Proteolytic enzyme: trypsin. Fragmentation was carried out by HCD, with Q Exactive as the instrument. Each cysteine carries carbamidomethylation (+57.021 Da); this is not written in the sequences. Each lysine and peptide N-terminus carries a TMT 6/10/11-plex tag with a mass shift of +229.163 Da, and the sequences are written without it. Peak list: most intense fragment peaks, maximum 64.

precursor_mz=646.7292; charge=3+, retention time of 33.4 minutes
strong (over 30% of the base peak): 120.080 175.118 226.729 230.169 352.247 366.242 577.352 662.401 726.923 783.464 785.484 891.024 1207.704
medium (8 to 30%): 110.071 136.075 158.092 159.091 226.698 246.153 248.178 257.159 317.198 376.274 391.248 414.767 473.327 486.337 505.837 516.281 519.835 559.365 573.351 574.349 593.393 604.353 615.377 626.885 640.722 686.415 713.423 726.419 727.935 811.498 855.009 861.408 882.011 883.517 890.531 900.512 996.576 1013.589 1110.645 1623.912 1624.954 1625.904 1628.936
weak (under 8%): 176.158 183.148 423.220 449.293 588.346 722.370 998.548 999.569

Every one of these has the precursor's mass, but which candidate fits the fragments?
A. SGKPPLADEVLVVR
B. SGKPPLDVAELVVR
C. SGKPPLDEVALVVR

Option B: SGKPPLDVAELVVR. How many b and y ions match? 14 for A, 20 for B and 16 for C.

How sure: 99%
Explained peaks: y1 (175.12); y4 (486.34); y5 (615.38); y6 (686.42); y7 (785.48); y8 (900.51); y9 (1013.59); y10 (1110.65); y11 (1207.70); y11²⁺ (604.35); y13²⁺ (811.50); b1 (317.20); b3²⁺ (366.24); b4²⁺ (414.77); b6²⁺ (519.84); b7²⁺ (577.35); b8²⁺ (626.89); b9²⁺ (662.40); b10²⁺ (726.92); b11²⁺ (783.46); y1-NH3 (158.09); y2-NH3 (257.16); y9-NH3 (996.58); p-H2O³⁺ (640.72); int PPLD (423.22); whole tag (230.17)